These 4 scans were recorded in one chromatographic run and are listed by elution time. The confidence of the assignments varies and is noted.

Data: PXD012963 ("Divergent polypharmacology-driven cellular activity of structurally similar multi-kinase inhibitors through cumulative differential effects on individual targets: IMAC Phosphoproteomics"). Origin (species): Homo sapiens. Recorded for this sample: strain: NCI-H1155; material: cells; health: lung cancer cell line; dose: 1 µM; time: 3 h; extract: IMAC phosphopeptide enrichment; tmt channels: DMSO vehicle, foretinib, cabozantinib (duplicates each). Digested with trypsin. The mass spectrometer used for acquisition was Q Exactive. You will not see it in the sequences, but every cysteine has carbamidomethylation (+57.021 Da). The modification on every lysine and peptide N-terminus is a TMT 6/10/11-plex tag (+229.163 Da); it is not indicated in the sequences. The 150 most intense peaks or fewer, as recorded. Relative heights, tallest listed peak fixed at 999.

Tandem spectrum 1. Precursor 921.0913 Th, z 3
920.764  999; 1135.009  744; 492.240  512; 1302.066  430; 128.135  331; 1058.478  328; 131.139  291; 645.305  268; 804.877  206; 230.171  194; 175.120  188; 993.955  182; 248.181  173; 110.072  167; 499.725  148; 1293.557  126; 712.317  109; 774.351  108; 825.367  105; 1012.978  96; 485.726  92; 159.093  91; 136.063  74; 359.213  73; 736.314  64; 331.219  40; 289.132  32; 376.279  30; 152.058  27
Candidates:
1) ENGDESHLPERDSLSEEDWMR selected as M+1	0.99
Ion assignments: 175.12 [y1 +R], 492.24 [y3 +WM], 736.31 [y5 +ED], 712.32 [y11(2+)], 825.37 [y13(2+) +PE], 993.96 [y16(2+) +SHL], 1058.48 [y17(2+) +E], 359.21 [b1 +E], 645.31 [b4 +NGD], 774.35 [b5 +E], 499.73 [b7(2+) +SH], 804.88 [b12(2+)], 1012.98 [b16(2+)], 1135.01 [b18(2+) +ED], 1293.56 [b20(2+) +WM], 289.13 [y2-NH3], 331.22 [a1], 110.07 [imm. H], 159.09 [imm. W], 230.17 [tag ion], 128.14 [reporter ion], 131.14 [reporter ion]

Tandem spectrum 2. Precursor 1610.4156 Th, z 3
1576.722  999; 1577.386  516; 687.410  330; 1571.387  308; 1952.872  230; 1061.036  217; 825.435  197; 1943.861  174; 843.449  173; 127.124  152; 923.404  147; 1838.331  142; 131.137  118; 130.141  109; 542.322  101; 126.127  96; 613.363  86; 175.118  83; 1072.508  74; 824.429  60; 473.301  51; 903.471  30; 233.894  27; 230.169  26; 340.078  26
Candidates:
1) SRS[Phospho]APDGGDEENQEQLQDQIAEGSSIEEEEKTDNATLLR selected as M+2	0.25
2) SRSAPDGGDEENQEQLQDQIAEGS[Phospho]SIEEEEKTDNATLLR selected as M+2	0.10
3) SRSAPDGGDEENQEQLQDQIAEGSS[Phospho]IEEEEKTDNATLLR selected as M+2	0.10
4) SRSAPDGGDEEN[Deamidated]QEQLQDQIAEGS[Phospho]SIEEEEKTDNATLLR selected as M+1	0.05
Ion assignments, assuming the first: 175.12 [y1 +R], 687.41 [y6], 903.47 [y8 +TD], 824.43 [y12(2+)], 1061.04 [y17(2+)], 1952.87 [y33(2+)], 473.30 [b2 +SR], 923.40 [b6], 542.32 [b3-H3PO4], 613.36 [b4-H3PO4], 825.44 [b6-H3PO4], 230.17 [tag ion], 126.13 [reporter ion], 127.12 [reporter ion], 130.14 [reporter ion], 131.14 [reporter ion]

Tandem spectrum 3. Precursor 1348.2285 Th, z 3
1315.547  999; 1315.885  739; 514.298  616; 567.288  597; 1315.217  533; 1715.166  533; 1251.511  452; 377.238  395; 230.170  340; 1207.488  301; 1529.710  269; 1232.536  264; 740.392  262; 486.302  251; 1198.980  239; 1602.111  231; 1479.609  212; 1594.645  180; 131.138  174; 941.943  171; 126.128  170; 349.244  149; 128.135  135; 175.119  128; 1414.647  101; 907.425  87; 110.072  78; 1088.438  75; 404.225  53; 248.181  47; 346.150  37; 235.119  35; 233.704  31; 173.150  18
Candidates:
1) FHPEPYGLEDDQRS[Phospho]MGYDDLDYGMMSDYGTAR selected as M+2	0.90
Ion assignments: 175.12 [y1 +R], 404.23 [y4 +GTA], 567.29 [y5 +Y], 1251.51 [y11], 1594.65 [y14 +DLD], 377.24 [b1 +F], 514.30 [b2 +H], 740.39 [b4 +PE], 1529.71 [b11], 1207.49 [y21-H3PO4(2+)], 941.94 [b14-H3PO4(2+)], 1232.54 [b19-H3PO4(2+)], 349.24 [a1], 486.30 [a2], 235.12 [int(HP)], 110.07 [imm. H], 230.17 [tag ion], 126.13 [reporter ion], 128.14 [reporter ion], 131.14 [reporter ion]

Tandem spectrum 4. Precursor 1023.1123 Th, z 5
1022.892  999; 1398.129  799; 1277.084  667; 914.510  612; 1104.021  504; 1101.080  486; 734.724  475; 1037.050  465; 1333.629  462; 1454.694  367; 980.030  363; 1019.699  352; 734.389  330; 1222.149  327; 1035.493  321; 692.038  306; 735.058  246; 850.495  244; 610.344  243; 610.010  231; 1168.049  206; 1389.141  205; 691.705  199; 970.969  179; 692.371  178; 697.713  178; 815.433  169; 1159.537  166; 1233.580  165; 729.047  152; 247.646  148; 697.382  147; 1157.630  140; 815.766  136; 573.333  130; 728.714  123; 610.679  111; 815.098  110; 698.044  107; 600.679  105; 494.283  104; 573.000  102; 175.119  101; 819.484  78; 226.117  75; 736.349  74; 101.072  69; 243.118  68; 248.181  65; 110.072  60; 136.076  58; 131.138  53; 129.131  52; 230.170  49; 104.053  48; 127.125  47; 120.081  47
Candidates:
1) KCLRPEELTNQMNQIEISMQHEQLEESFQELVEDYRR selected as M+3	0.90
Ion assignments: 175.12 [y1 +R], 494.28 [y3 +YR], 247.65 [y3(2+)], 970.97 [y15(2+)], 1035.49 [y16(2+) +E], 1104.02 [y17(2+) +H], 736.35 [y17(3+)], 1168.05 [y18(2+) +Q], 1233.58 [y19(2+) +M], 1277.08 [y20(2+) +S], 1333.63 [y21(2+) +I], 1454.69 [y23(2+) +IE], 914.51 [b11(2+)], 610.01 [b11(3+)], 980.03 [b12(2+) +M], 1037.05 [b13(2+) +N], 691.71 [b13(3+)], 1101.08 [b14(2+) +Q], 734.39 [b14(3+)], 1157.63 [b15(2+) +I], 1222.15 [b16(2+) +E], 815.10 [b16(3+)], 1159.54 [y18-NH3(2+)], 1389.14 [y22-H2O(2+)], 101.07 [imm. Q], 104.05 [imm. M], 110.07 [imm. H], 120.08 [imm. F], 136.08 [imm. Y], 230.17 [tag ion], 127.13 [reporter ion], 129.13 [reporter ion], 131.14 [reporter ion], 610.34 [b11(3+)+i], 610.68 [b11(3+)+2i], 692.04 [b13(3+)+i], 692.37 [b13(3+)+2i], 734.72 [b14(3+)+i], 735.06 [b14(3+)+2i], 815.43 [b16(3+)+i], 815.77 [b16(3+)+2i]